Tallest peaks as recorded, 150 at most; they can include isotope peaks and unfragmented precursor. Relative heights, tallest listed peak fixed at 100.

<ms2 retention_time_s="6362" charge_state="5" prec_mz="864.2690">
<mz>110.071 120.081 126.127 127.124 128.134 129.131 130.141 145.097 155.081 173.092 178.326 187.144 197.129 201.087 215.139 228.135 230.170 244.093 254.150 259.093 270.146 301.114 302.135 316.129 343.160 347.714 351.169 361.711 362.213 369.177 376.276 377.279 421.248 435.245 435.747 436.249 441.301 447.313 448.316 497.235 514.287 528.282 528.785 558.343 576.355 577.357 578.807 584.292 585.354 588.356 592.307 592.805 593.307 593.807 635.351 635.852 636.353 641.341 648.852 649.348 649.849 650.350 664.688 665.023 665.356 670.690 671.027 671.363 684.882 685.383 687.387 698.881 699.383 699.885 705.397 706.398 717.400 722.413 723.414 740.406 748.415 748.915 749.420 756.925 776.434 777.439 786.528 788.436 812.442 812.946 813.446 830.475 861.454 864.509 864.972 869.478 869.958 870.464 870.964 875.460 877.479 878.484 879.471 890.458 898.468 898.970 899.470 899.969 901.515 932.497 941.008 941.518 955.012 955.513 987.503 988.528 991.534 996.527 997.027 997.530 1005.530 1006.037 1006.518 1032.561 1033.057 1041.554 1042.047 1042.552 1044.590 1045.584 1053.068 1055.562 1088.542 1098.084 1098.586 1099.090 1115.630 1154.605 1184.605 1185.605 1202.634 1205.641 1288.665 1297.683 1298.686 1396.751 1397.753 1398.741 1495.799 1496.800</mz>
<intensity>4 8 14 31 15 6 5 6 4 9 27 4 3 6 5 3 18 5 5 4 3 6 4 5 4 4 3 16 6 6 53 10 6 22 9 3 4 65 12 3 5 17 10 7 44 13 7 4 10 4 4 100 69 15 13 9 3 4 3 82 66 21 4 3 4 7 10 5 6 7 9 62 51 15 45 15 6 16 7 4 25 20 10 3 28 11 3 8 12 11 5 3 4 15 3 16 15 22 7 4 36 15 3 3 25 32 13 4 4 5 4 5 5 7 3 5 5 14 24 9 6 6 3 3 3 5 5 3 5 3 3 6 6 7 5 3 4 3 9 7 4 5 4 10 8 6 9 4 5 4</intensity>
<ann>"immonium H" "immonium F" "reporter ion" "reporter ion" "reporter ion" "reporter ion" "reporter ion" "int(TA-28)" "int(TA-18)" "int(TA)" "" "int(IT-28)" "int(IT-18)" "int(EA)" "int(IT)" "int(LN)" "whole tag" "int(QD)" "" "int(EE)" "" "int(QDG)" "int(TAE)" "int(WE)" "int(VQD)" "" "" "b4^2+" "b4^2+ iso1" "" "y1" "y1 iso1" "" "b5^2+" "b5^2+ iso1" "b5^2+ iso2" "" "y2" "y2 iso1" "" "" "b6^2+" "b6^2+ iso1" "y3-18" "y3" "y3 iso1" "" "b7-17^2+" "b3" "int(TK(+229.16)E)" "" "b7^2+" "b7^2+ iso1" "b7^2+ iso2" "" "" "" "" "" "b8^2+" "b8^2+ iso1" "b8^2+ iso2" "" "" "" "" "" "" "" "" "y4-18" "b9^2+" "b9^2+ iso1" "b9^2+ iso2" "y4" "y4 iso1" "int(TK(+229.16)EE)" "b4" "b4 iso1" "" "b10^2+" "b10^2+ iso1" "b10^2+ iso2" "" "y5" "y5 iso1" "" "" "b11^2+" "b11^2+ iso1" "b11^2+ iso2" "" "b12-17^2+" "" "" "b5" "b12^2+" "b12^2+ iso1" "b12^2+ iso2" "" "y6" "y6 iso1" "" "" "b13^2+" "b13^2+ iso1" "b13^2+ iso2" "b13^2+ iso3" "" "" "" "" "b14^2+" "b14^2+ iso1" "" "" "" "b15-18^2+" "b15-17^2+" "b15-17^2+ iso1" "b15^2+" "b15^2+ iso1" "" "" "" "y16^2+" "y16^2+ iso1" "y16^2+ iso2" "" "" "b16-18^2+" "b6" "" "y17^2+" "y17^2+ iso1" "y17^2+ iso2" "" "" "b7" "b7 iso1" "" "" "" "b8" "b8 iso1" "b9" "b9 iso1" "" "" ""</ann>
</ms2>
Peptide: (+229.16)-QLNHFWEIVVQDGITLITK(+229.16)EEASGSSVTAEEAK(+229.16), probability 99%
Mods: a TMT 6/10/11-plex tag on the N-terminus, a TMT 6/10/11-plex tag on K19 and a TMT 6/10/11-plex tag on K33
Chemical formula: C184[13C]12H313N44[15N]3O61
Calculated monoisotopic mass: 4316.3149 Da
Precursor error: -1.4 ppm
Share of listed intensity explained: 84%
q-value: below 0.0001
Source protein: X-ray repair cross-complementing protein 5 (XRCC5, P13010)
Position in protein: 670-702
Species: Homo sapiens

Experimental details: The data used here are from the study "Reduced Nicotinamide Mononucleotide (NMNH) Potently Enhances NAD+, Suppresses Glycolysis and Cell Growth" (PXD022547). Sample source (organism): Homo sapiens. Sample details: material: cultured cells. The digest was prepared with trypsin. Acquisition: HCD on Orbitrap Fusion Lumos.